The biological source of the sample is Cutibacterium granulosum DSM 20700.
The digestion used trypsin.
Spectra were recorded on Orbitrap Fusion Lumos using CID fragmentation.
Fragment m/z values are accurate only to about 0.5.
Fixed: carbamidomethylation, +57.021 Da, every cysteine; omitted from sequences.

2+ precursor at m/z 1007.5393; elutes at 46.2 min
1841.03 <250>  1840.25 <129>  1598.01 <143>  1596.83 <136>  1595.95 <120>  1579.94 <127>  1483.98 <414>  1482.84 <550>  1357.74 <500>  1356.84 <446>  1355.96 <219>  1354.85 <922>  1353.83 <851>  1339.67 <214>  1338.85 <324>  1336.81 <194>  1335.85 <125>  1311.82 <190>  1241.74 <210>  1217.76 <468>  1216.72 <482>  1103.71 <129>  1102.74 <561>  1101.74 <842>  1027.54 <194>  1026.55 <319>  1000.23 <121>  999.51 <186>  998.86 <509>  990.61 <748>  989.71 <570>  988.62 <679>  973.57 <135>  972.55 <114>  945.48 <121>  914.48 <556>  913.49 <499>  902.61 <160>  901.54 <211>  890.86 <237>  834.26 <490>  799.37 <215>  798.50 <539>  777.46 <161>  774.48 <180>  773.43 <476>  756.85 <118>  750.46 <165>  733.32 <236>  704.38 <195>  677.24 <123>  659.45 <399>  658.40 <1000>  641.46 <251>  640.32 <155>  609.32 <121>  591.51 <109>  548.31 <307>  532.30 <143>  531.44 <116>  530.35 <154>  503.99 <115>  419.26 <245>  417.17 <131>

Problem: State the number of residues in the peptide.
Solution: 17 residues long.

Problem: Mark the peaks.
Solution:
417.17,y3
530.35,y4
658.40,y5
773.43,y6
901.54,y7
988.62,y8
1101.74,y9
1216.72,y10
1353.83,y11
1482.84,y12
1595.95,y13
834.26,y14 2+
890.86,y15 2+
419.26,b4
532.30,b5
798.50,b7
913.49,b8
1026.55,b9
1241.74,b11
1356.84,b12
641.46,y5-NH3
1335.85,y11-H2O
1336.81,y11-NH3
1579.94,b14-H2O
998.86,precursor-H2O 2+
659.45,y5 isotope
774.48,y6 isotope
799.37,b7 isotope
1027.54,b9 isotope
1102.74,y9 isotope
1483.98,y12 isotope
1596.83,y13 isotope

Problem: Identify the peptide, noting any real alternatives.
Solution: YAIALEHDLSKDQILER
ID confidence: very strong

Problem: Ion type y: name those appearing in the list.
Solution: y3, y4, y5, y6, y7, y8, y9, y10, y11, y12, y13, y14 and y15.

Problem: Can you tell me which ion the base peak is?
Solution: m/z 658.40 is due to y5, that is, the last 5 residues (QILER), charge 1+.

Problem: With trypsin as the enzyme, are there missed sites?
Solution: 1, on the C-terminal side of K11.